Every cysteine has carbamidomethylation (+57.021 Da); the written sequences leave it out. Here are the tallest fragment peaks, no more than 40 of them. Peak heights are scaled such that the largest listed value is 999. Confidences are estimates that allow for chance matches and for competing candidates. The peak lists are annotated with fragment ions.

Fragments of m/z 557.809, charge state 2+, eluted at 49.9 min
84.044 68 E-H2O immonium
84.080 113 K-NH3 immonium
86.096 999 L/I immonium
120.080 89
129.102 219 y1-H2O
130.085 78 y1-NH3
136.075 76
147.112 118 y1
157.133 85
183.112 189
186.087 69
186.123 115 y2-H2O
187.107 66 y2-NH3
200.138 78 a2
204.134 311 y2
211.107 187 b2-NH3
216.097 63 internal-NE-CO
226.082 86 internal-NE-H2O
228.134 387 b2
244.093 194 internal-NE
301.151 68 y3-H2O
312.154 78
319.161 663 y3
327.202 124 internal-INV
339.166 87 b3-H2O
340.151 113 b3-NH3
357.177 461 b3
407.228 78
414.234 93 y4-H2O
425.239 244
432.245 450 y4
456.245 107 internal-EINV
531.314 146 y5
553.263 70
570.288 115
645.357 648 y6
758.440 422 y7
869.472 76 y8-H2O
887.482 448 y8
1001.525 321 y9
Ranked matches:
  INEINVLN[Deamidated]GK - 99%
Formula: C48H83N13O17
Matched intensity: 87%
Backbone bonds with an ion: 9 of 9
From protein: Uncharacterized protein (KIW84_074098, A0A9D4VSV0)
Protein positions: 1201-1210
Precursor neutral mass: 1113.603 Da
Residues whose order the peaks leave open: none

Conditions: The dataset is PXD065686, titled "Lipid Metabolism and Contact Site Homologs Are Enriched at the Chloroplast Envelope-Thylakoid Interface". This sample is of Lathyrus oleraceus origin. Experimental condition: material: chloroplast membrane fraction; extract: sucrose gradient membrane fraction, in-gel tryptic digest. Protein cleavage by trypsin. Data were collected on Orbitrap Eclipse.